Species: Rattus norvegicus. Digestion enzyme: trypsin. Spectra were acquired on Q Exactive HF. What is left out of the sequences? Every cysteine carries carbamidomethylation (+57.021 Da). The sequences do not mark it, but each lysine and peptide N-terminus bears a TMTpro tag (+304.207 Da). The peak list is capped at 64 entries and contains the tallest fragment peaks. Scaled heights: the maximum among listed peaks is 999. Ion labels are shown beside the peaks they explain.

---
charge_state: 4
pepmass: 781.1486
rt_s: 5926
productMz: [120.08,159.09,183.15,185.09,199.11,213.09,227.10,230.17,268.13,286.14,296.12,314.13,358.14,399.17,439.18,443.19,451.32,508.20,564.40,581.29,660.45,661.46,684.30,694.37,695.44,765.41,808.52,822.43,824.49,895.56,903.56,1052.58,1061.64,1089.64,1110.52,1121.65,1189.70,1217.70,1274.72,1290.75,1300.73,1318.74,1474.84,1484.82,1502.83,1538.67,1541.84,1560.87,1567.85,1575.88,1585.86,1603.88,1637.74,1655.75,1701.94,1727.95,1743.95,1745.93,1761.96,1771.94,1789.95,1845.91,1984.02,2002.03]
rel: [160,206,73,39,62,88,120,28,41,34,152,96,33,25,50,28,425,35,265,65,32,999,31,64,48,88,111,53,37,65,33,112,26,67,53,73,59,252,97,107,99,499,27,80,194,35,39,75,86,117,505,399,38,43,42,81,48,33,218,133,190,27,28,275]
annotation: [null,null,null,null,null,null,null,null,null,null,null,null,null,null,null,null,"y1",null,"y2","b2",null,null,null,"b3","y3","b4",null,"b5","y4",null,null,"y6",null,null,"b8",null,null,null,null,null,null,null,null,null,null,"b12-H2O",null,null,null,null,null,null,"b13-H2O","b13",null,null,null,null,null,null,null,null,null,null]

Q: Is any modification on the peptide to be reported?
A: Yes. Modification list: oxidation on M2.

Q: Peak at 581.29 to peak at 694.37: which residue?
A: That is a gap of 113.08, so it matches leucine or isoleucine (L/I) (residue mass 113.08).

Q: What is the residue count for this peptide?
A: Number of residues: 23.

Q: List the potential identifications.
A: EM(+15.99)LAGCGAGTCQVIVTTPMEMLK - confident, 99%

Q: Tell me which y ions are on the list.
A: y1, y2, y3, y4 and y6.

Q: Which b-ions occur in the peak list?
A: b2, b3, b4, b5, b8 and b13.